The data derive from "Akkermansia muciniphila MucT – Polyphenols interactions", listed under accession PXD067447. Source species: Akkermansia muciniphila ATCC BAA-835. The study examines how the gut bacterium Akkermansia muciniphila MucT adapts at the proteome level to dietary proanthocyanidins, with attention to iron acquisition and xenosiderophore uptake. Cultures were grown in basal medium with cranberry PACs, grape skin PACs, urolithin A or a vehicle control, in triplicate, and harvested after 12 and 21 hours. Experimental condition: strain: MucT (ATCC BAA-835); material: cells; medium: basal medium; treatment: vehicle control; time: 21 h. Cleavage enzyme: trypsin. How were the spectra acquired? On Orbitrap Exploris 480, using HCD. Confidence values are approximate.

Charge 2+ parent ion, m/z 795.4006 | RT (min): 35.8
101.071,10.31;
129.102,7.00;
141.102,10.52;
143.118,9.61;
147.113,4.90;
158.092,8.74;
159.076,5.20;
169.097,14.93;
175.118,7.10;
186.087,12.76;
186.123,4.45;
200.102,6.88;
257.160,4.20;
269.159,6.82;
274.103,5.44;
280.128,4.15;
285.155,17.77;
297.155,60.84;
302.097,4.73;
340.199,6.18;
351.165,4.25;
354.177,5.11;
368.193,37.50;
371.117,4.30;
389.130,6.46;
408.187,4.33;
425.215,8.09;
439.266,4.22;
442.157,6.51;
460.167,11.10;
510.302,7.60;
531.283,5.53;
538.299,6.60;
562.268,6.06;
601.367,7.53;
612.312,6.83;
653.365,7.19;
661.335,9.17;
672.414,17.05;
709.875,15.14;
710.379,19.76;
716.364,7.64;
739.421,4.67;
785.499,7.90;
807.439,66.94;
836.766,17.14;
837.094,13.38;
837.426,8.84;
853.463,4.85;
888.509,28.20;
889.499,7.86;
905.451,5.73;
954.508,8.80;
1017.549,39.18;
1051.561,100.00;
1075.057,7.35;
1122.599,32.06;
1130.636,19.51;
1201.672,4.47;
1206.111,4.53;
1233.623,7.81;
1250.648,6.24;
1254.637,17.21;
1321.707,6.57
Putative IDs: {"SADDALECIAQAVKR": 0.99}
PTMs: none | Molecular formula: C65H112N20O24S | Error: -0.8 ppm | Intensity explained: 23% | Bonds covered: 9 of 14 | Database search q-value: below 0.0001 | Observed mass: 1588.787 Da | Residues whose order the peaks leave open: S1-A2, A10-K14
Fragment ions: immonium Q = 101.071, y1-NH3 = 158.092, b2 = 159.076, y1 = 175.118, b3 = 274.103, int. ADD = 302.097, b4-H2O = 371.117, b4 = 389.130, b5-H2O = 442.157, b5 = 460.167, y6 = 672.414, y13++ = 716.364, y7 = 785.499, y8 = 888.509, y9 = 1017.549, y10 = 1130.636, y11 = 1201.672
Apparently also in the isolation window: GIPAQAPFPGPYFVK (2+), giving y1 = 147.113, b6 = 538.299, y5 = 653.365, y7 = 807.439, y8 = 954.508, y9 = 1051.561, y10 = 1122.599, y11 = 1250.648